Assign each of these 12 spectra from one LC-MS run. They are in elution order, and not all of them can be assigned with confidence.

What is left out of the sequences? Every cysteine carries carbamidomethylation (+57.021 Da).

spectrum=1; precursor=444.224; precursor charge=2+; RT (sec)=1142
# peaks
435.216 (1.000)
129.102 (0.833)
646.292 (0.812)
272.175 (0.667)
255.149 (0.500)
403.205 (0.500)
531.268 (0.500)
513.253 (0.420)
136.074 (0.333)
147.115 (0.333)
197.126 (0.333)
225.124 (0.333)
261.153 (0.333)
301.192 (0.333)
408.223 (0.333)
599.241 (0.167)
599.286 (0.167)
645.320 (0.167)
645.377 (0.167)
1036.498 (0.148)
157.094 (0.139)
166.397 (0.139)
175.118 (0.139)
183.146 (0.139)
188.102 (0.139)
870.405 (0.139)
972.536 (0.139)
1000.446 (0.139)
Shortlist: no peptide assigned

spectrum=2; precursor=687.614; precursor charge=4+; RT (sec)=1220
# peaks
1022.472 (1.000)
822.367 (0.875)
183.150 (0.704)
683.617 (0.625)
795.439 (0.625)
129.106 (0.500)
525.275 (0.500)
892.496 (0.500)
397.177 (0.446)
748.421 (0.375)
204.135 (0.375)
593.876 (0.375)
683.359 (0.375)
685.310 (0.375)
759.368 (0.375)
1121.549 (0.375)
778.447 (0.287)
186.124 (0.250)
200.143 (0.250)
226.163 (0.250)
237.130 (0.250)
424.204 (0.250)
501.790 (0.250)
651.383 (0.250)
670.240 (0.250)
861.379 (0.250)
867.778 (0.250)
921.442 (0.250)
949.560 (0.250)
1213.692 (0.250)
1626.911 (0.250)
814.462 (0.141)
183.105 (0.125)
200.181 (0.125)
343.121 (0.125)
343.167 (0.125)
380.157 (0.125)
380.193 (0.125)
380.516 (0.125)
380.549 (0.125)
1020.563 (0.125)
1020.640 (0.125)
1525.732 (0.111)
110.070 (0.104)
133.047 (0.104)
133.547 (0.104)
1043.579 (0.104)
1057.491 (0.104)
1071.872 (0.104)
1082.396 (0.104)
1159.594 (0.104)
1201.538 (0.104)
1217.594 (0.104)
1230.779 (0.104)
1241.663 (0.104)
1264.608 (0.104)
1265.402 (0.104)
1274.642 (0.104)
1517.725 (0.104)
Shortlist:
* QVVRPGTGPKPLPGQNVTVHCTGYGK 90%
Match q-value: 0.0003
Species: Cicer arietinum
Peaks accounted for:
imm(H) 110.070
y2-H2O 186.124
a2 200.143
y2 204.135
b10-H2O++ 501.790
y5 525.275
parent-NH3++++ 683.359
y6 685.310
b15-NH3++ 748.421
y14++ 759.368
b8 795.439
y7 822.367
b25+++ 867.778
b9 892.496
y8 921.442
y9 1022.472
y10 1121.549
b12-NH3 1213.692
y11-H2O 1217.594
y14 1517.725
b16 1626.911

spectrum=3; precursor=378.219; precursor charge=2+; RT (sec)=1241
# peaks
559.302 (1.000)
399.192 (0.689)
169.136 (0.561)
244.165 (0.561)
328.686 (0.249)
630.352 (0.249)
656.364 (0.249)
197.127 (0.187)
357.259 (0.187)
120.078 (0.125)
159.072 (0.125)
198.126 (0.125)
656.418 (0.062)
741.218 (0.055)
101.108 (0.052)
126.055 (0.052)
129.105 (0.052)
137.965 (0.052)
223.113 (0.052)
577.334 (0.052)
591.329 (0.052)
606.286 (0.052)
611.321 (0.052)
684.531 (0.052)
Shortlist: no confident match

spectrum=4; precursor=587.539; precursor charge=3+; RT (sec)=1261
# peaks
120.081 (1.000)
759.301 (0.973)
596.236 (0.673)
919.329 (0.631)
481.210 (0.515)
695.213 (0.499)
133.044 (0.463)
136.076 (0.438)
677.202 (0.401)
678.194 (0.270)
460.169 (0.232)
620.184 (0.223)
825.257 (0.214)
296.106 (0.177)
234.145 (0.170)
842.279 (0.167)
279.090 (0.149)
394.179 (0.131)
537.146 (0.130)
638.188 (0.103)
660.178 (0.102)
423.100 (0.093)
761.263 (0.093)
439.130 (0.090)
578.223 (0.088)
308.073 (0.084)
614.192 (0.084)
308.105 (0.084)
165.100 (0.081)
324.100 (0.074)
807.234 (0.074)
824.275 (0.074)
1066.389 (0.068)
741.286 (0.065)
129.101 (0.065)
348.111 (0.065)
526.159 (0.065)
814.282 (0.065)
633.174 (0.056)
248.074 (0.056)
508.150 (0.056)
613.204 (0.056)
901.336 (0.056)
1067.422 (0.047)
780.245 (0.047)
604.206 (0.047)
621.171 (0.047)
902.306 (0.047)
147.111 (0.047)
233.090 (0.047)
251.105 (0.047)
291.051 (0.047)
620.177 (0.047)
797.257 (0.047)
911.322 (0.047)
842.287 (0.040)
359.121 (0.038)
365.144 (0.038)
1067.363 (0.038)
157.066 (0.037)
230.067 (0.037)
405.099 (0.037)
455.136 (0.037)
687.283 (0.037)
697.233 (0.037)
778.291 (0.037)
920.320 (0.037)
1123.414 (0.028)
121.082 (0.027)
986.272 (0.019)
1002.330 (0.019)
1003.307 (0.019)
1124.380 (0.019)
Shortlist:
* CM[Oxidation]DNTGFCYDSCSK 99%
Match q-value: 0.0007
Species: Cicer arietinum
Peaks accounted for:
imm(F) 120.081
imm(F) isotope 121.082
y1-H2O 129.101
a1 133.044
imm(Y) 136.076
y1 147.111
y2 234.145
int. CY-CO 296.106
b2 308.073
int. FC 308.105
int. CY 324.100
y3 394.179
b3 423.100
int. CYD 439.130
y7++ 460.169
y4 481.210
int. CYDS 526.159
b4 537.146
y5-H2O 578.223
y5 596.236
b5-H2O 620.177
b5-NH3 621.171
b5 638.188
b6-H2O 677.202
b6-NH3 678.194
b6 695.213
y6-H2O 741.286
y6 759.301
a7 814.282
b7-H2O 824.275
b7-NH3 825.257
b7 842.279
y7-NH3 902.306
y7 919.329
b8 1002.330
y8 1066.389
y9 1123.414

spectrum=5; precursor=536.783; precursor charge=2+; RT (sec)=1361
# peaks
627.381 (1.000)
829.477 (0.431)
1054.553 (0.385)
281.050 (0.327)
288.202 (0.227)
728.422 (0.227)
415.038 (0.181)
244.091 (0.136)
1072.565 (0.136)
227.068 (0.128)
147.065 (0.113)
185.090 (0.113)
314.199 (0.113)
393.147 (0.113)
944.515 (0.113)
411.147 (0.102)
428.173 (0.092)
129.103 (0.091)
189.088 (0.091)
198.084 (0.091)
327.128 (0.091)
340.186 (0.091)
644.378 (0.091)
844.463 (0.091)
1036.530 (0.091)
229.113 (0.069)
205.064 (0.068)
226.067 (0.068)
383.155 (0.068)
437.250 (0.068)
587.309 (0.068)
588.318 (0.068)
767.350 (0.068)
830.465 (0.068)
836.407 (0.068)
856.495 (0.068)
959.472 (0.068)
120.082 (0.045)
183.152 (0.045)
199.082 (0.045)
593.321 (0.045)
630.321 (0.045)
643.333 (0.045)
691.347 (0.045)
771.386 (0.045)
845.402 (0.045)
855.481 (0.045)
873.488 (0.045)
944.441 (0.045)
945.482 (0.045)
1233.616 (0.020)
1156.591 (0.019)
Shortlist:
* QDTTPIELR 90%
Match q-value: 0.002
Species: Cicer arietinum
Peaks accounted for:
b2-NH3 227.068
b2 244.091
y2 288.202
y5++ 314.199
b3-H2O 327.128
int. PIE 340.186
b4-H2O 428.173
y5 627.381
y6 728.422
b7-H2O 767.350
y7 829.477
y8 944.515
parent 1072.565

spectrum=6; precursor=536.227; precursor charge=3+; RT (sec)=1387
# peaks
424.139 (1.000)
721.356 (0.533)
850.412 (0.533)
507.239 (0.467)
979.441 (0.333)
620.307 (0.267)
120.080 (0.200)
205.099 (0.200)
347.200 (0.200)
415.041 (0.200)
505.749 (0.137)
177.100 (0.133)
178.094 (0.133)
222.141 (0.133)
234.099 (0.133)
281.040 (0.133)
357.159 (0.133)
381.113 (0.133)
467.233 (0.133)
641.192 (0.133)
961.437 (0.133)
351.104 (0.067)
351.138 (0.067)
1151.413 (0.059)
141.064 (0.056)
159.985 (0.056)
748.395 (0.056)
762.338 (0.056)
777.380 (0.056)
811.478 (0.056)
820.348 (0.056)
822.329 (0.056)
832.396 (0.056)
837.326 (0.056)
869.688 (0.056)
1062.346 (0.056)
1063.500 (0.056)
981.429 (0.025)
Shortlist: no confident match

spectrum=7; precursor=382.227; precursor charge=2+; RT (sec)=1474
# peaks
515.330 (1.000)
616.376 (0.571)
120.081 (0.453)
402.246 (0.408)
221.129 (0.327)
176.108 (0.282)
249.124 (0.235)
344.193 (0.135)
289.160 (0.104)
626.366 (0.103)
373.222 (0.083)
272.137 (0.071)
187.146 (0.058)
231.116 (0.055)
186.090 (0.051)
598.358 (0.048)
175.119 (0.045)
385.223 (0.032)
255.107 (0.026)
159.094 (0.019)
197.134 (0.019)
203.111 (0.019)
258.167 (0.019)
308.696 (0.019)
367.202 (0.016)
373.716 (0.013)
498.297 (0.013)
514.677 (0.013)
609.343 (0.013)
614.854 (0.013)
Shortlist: no confident match

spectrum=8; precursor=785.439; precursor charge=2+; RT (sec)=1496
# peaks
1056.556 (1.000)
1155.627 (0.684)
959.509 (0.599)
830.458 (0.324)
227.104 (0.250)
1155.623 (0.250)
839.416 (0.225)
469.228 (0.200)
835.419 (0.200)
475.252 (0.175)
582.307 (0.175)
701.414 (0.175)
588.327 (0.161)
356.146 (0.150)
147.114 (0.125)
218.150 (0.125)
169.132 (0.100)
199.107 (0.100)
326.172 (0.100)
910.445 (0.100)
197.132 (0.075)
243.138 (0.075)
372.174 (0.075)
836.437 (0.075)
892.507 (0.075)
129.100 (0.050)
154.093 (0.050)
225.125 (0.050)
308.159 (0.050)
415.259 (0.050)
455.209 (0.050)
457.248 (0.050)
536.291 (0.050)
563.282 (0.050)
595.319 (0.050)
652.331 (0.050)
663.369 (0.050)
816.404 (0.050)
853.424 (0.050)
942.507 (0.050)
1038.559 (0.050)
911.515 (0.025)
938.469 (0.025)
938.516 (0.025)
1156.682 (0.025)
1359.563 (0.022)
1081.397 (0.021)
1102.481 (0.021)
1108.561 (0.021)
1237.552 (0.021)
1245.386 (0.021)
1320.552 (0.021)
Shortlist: unassigned

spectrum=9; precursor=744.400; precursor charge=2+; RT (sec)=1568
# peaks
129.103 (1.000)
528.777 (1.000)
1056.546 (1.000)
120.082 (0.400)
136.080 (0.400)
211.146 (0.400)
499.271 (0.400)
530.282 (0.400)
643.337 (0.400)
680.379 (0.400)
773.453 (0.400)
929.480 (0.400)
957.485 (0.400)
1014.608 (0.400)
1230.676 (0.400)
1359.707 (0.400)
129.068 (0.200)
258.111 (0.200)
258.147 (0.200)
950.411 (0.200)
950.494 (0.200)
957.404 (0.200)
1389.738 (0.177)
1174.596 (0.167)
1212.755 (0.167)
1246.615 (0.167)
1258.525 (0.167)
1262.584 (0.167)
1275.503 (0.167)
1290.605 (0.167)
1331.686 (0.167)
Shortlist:
* GAESEKLELEAALK 60%
Peaks accounted for:
b2 129.068
y1-H2O 129.103
b3 258.111
y12++ 680.379
y7 773.453
b9 957.485
y9 1014.608
y11 1230.676

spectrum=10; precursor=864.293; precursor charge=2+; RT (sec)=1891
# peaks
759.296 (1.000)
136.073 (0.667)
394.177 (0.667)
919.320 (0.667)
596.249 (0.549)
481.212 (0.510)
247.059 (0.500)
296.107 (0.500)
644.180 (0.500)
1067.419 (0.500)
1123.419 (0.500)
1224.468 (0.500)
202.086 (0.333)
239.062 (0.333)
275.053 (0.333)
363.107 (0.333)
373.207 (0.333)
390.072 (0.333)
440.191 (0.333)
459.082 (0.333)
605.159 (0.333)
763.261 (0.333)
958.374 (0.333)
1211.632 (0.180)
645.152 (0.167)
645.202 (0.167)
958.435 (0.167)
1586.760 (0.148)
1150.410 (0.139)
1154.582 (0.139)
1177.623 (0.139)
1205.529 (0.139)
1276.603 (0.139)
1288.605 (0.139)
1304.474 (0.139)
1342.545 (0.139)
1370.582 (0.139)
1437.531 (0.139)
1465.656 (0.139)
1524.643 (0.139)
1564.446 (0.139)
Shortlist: no confident match

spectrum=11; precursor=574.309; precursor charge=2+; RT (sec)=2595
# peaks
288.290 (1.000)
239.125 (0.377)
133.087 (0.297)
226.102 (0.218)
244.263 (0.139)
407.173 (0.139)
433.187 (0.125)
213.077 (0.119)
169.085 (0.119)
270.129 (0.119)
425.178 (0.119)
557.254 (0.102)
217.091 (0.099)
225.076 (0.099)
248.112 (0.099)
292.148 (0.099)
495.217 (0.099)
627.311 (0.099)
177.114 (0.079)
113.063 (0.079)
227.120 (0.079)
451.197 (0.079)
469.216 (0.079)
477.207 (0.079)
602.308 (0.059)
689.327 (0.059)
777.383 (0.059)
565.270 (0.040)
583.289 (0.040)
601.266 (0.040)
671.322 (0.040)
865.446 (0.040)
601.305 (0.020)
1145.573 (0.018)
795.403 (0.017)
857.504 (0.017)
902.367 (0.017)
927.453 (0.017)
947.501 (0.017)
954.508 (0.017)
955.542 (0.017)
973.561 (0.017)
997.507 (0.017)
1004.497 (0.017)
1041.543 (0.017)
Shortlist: not identified

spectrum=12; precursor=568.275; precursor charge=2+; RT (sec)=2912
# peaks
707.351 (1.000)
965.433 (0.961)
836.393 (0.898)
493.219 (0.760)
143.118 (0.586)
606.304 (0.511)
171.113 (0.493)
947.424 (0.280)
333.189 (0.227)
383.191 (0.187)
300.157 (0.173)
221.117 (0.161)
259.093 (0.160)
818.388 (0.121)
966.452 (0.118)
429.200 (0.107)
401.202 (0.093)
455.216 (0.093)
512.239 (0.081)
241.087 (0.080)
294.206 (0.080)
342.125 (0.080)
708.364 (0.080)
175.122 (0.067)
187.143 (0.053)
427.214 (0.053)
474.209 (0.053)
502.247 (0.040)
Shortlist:
* AVEDCSVLSR 25%
* IGEESSRSDR 5%
The evidence is split between these peptides.
Peaks accounted for for the first candidate:
a2 143.118
b2 171.113
y1 175.122
b3 300.157
y8-H2O++ 474.209
y7-H2O 818.388
y7 836.393
y8-H2O 947.424
y8 965.433

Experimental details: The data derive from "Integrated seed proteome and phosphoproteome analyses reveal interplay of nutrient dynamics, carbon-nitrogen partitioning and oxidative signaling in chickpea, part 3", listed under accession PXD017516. The sample derives from Cicer arietinum. Phosphoproteome study of chickpea seeds across three sequential developmental phases (nutrient synthesis, accumulation and utilization), spanning the photoheterotrophic developing seed to mature and germinating seeds. TiO2-enriched phosphopeptides from each phase were analysed in triplicate. Experimental condition: material: seed; extract: TiO2 phosphopeptide enrichment. For digestion, trypsin was used. Mass spectrometer: TripleTOF 6600.